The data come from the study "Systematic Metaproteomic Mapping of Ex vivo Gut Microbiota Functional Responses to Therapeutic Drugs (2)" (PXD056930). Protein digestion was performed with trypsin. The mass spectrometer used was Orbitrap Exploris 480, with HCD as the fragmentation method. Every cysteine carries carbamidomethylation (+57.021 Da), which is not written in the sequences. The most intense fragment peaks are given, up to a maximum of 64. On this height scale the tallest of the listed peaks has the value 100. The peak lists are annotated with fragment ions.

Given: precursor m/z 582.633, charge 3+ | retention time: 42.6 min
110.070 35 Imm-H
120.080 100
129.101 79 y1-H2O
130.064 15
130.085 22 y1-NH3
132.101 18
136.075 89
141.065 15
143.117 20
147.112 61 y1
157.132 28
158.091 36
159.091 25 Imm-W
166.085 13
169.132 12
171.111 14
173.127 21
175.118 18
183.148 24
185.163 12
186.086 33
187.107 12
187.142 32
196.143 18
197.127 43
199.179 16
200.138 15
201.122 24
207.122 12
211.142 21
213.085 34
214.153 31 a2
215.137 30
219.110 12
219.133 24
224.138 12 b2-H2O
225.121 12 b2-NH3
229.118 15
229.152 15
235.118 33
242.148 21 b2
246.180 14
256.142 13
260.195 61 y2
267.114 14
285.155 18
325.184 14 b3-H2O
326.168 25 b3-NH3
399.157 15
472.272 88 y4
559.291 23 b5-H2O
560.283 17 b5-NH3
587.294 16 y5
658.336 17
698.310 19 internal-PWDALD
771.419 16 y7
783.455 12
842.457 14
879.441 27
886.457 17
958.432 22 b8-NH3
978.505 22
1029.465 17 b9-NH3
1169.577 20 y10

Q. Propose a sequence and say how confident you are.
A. {"QLTPHPWDALDPN[+0.9840]LK": "98%"}